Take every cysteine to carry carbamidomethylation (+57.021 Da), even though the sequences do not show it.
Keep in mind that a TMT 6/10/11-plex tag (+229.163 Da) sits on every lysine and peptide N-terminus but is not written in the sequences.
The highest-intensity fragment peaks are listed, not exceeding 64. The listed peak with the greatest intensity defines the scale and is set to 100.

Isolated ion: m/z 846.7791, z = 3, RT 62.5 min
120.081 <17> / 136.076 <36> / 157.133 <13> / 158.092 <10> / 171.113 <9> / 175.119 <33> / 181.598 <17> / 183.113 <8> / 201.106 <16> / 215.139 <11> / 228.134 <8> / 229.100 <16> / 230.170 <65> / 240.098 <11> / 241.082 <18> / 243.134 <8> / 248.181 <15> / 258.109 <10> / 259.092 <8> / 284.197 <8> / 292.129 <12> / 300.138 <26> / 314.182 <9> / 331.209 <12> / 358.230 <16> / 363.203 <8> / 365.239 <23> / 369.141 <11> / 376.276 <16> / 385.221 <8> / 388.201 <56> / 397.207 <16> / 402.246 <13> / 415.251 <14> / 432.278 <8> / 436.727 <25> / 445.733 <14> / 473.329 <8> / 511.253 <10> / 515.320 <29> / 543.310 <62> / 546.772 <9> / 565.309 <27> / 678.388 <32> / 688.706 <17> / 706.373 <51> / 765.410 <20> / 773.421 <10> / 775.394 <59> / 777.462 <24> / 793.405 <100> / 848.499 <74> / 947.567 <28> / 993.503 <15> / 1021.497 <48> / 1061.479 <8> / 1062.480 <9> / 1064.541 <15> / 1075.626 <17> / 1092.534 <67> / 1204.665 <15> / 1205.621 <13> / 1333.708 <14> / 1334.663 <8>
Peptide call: QGQYSPMAIEEQVAVIYAGVR, probability 99%
Mass error: +0.1 ppm; Share of listed intensity explained: 76%; Bond coverage: 18 of 20; Observed mass: 2537.315 Da
Peak annotations: 175.119 = y1 | 331.209 = y3 | 402.246 = y4 | 565.309 = y5 | 678.388 = y6 | 777.462 = y7 | 848.499 = y8 | 947.567 = y9 | 1075.626 = y10 | 1204.665 = y11 | 1333.708 = y12 | 358.230 = b1 | 415.251 = b2 | 543.310 = b3 | 706.373 = b4 | 793.405 = b5 | 1021.497 = b7 | 1092.534 = b8 | 1205.621 = b9 | 1334.663 = b10 | 158.092 = y1-17 | 314.182 = y3-17 | 385.221 = y4-17 | 775.394 = b5-18 | 765.410 = a5 | 993.503 = a7 | 1064.541 = a8 | 171.113 = internal-VA | 201.106 = internal-PM-28 | 215.139 = internal-IE-28 | 228.134 = internal-QV | 229.100 = internal-PM | 240.098 = internal-EQ-18 | 241.082 = internal-EE-18 | 243.134 = internal-IE | 258.109 = internal-EQ | 259.092 = internal-EE | 284.197 = internal-AVI | 292.129 = internal-QY | 300.138 = internal-PMA | 136.076 = imm(Y) | 230.170 = intact tag

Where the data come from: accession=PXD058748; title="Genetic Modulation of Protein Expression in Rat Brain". The analysed material came from Rattus norvegicus. The sample: material: whole brain. The sample was digested using trypsin. Note that the data were acquired on Orbitrap Fusion with HCD fragmentation.